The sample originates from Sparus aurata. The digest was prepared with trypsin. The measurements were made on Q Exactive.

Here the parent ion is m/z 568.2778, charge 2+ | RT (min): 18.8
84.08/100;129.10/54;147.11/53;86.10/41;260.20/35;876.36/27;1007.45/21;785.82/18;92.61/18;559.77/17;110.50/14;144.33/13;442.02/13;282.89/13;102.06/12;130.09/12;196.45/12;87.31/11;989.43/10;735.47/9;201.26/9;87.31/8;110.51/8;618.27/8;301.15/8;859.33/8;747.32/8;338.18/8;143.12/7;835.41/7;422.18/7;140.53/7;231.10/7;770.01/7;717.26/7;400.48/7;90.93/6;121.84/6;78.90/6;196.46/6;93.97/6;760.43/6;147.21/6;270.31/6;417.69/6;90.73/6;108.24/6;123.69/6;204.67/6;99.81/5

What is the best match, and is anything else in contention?
KGDSTEEEIK (99%)

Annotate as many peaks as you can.
84.08 = imm(K-NH3); 86.10 = imm(L/I); 102.06 = imm(E); 129.10 = y1-H2O; 130.09 = y1-NH3; 147.11 = y1; 260.20 = y2; 301.15 = b3; 559.77 = precursor-NH3++; 618.27 = b6; 747.32 = b7; 835.41 = y7; 859.33 = b8-NH3; 876.36 = b8; 989.43 = b9; 1007.45 = y9

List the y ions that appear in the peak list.
y1, y2, y7 and y9.

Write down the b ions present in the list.
b3, b6, b7, b8 and b9.

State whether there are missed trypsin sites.
n = 1; after K1.